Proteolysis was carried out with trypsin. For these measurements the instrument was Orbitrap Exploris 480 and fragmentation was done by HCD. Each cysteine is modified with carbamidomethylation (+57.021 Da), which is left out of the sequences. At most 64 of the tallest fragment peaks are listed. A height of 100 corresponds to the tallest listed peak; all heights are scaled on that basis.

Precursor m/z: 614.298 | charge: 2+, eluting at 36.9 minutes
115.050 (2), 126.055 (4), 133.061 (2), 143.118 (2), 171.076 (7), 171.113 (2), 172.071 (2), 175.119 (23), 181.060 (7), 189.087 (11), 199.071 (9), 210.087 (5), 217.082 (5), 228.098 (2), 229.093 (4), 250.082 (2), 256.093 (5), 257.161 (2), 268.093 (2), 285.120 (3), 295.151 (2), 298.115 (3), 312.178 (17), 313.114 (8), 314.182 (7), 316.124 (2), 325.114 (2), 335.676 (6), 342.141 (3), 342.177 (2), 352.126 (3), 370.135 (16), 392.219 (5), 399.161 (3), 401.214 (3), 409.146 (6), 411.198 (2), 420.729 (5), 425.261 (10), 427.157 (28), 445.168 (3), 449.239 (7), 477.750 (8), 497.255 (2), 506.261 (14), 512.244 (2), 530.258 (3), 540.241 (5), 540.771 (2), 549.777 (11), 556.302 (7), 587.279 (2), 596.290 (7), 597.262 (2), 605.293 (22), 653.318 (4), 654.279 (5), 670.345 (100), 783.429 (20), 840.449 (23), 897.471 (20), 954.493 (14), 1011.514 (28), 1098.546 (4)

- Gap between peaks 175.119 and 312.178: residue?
  The residue mass of histidine (H) is 137.059, which matches the gap of 137.059.

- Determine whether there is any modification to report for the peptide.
  No.

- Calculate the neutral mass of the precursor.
  Applying (m/z − 1.00728) × 2 yields 1226.581 Da.

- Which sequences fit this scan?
  ESGGGGLGGMLHR
How sure: 99%
Other contenders: nothing close

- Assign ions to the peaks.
  670.345 = y6 | 1011.514 = y11 | 427.157 = b6-H2O | 840.449 = y8 | 175.119 = y1 | 605.293 = precursor-H2O^2+ | 897.471 = y9 | 783.429 = y7 | 312.178 = y2 | 370.135 = b5-H2O | 954.493 = y10 | 506.261 = y11^2+ | 549.777 = y12^2+ | 189.087 = a2 | 425.261 = y3 | 199.071 = b2-H2O | 477.750 = y10^2+ | 313.114 = b4-H2O | 449.239 = y9^2+ | 556.302 = y4 | 335.676 = y6^2+ | 420.729 = y8^2+ | 217.082 = b2 | 256.093 = b3-H2O | 540.241 = b7-H2O | 654.279 = b9-H2O | 392.219 = y7^2+ | 229.093 = int GGGG | 653.318 = y6-NH3 | 1098.546 = y12 | 445.168 = b6 | 295.151 = y2-NH3 | 171.113 = int GL | 115.050 = int GG | 143.118 = int GL-CO | 540.771 = y12-H2O^2+ | 172.071 = int GGG | 597.262 = b8-H2O

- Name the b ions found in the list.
  b2 and b6.

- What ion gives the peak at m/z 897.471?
  m/z 897.471 is assigned as y9, that is, the last 9 residues (GGLGGMLHR), charge 1+.

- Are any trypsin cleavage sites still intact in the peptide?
  The peptide contains none.